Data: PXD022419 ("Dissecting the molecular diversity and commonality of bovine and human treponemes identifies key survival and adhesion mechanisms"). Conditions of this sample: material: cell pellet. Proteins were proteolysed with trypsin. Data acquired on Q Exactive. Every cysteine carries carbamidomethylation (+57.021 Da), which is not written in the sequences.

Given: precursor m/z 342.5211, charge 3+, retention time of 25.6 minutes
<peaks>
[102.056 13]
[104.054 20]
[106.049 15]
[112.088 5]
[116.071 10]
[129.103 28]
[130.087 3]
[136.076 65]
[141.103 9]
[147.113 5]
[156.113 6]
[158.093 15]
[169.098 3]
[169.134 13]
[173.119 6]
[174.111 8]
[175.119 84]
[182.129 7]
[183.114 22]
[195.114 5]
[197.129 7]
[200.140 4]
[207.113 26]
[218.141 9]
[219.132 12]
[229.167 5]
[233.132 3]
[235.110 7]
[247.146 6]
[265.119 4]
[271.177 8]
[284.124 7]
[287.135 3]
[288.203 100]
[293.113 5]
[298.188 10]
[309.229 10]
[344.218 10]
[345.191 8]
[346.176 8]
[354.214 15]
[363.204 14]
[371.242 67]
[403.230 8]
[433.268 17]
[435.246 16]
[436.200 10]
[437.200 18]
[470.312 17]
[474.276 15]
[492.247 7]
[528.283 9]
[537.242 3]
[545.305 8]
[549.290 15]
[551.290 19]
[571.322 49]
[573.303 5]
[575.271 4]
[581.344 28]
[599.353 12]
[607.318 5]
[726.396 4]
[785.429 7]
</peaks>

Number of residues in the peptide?
8 residues long.

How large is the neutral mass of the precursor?
1024.541 Da, obtained as 3 × (m/z − 1.00728).

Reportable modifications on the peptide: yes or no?
Yes. The peptide carries the following: oxidation on M6.

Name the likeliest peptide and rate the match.
KAYEVM[Oxidation]IR [near certain]

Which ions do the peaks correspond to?
102.06  imm(E)
104.05  imm(M)
112.09  imm(R-NH3)
136.08  imm(Y)
158.09  y1-NH3
175.12  y1
182.13  b2-H2O
183.11  b2-NH3
200.14  b2
271.18  y2-NH3
288.20  y2
345.19  b3-H2O
346.18  b3-NH3
363.20  b3
371.24  y3-CH4SO
470.31  y4-CH4SO
492.25  b4
573.30  b5-H2O
599.35  y5-CH4SO